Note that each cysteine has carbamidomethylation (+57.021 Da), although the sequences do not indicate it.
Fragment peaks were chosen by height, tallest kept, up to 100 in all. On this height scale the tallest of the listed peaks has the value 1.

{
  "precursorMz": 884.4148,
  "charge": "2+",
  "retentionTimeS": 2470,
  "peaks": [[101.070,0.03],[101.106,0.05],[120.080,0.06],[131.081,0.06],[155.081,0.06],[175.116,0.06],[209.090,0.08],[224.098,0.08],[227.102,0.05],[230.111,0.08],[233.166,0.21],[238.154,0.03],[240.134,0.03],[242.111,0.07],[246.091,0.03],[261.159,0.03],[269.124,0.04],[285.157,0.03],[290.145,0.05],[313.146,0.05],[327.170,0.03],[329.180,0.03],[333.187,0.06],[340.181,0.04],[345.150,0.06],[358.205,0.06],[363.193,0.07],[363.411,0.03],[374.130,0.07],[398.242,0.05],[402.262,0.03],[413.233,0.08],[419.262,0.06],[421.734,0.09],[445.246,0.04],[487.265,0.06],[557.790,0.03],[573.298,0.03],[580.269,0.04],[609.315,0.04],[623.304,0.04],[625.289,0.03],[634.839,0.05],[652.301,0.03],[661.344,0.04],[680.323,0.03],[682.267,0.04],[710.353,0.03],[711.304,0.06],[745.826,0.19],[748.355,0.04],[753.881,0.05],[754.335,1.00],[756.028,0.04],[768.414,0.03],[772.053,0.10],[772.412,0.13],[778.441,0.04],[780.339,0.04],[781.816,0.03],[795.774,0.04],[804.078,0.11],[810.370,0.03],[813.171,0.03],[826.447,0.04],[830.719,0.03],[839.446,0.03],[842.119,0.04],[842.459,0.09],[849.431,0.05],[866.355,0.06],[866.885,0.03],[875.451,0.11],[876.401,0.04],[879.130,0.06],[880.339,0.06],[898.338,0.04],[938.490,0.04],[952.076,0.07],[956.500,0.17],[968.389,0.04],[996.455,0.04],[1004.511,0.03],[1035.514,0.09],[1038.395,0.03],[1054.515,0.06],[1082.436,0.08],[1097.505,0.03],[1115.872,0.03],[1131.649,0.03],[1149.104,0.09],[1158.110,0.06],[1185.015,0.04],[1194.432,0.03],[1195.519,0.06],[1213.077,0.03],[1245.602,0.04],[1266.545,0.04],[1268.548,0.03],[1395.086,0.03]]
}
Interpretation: FIPGSALNGMVEMMDR
Match confidence: near certain
Competing matches: n/a
PTMs: none; Chemical formula: C75H122N20O23S3; Calculated mass: 1766.8154 Da; Error: -0.2 ppm; Cleavages seen: 9 of 15; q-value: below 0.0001; Protein: Isoleucine--tRNA ligase, mitochondrial (IARS2, Q9NSE4); Protein's organism: Homo sapiens; Order not fixed by the main ion series: F1-I2, G4-S5, G9-M10, V11-M14
Fragment annotation: 175.116 (y1 +R); 290.145 (y2 +D); 780.339 (y6); 968.389 (y8 +GM); 1082.436 (y9 +N); 1195.519 (y10 +L); 1266.545 (y11 +A); 754.335 (y14(2+) +PGS); 261.159 (b2 +FI); 358.205 (b3 +P); 573.298 (b6 +GSA); 745.826 (y14-NH3(2+)); 839.446 (b9-H2O); 233.166 (a2); 242.111 (internal-PGS); 313.146 (internal-PGSA); 329.180 (internal-GSAL); 120.080 (imm F)

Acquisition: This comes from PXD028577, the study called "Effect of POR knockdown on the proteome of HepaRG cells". Species: Homo sapiens. The digesting enzyme was trypsin. MS/MS acquired on 6550 iFunnel Q-TOF LC/MS.